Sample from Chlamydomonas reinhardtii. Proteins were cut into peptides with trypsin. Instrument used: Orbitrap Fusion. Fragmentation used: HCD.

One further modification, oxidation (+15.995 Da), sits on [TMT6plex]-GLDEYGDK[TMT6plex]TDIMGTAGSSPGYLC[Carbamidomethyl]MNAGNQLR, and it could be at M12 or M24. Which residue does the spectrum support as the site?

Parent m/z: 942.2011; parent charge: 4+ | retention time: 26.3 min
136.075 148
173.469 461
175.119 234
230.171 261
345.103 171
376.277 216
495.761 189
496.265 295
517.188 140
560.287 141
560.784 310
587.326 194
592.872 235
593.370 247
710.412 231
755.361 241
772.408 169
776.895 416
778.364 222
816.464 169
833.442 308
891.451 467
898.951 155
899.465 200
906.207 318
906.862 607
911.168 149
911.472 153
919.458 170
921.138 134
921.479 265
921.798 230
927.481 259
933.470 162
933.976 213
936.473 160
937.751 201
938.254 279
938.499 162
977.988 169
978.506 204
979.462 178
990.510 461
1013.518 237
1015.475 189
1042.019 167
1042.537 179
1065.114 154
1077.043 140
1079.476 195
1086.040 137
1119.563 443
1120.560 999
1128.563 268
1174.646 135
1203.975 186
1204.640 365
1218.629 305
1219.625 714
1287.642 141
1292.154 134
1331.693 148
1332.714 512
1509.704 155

Fits M24, not M12: y13^2+ at 755.361, b13^2+ at 927.481 and b15^2+ at 1013.518. The peptide is [TMT6plex]-GLDEYGDK[TMT6plex]TDIMGTAGSSPGYLC[Carbamidomethyl]M[Oxidation]NAGNQLR, with the modification on M24.

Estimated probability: 99%
Matched peaks: immonium Y 136.08 | y1 175.12 | intact tag 230.17 | y5 587.33 | y13^2+ 755.36 | y7 772.41 | b10^2+ 776.90 | b11^2+ 833.44 | b12^2+ 898.95 | y8 919.46 | b13^2+ 927.48 | b14^2+ 977.99 | b7 979.46 | b15^2+ 1013.52 | y9-64 1015.48 | b16^2+ 1042.02 | b17-17^2+ 1077.04 | y9 1079.48 | b18-17^2+ 1120.56 | y10-64 1128.56 | b21^2+ 1287.64 | y13 1509.70